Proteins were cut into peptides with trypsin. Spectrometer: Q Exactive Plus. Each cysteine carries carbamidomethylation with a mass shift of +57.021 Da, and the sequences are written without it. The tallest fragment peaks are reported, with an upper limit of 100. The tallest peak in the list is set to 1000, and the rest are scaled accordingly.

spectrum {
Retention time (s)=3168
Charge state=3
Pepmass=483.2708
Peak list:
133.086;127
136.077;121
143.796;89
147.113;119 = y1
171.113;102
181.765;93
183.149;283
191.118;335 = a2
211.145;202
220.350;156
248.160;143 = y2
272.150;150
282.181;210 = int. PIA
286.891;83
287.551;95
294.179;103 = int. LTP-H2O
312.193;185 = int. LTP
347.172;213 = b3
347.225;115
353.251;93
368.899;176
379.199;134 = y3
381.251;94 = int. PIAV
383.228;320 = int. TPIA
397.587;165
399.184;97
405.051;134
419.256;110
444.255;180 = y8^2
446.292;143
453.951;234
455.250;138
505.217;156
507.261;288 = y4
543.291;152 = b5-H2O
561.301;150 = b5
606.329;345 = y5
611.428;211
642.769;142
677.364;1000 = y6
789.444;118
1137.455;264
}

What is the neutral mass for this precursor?
Using (m/z − 1.00728) × 3, the mass is 1446.791 Da.

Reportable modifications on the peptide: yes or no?
No, nothing to report.

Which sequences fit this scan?
AFQLTPIAVQMTK, probability 99%

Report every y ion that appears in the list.
y1, y2, y3, y4, y5, y6 and y8.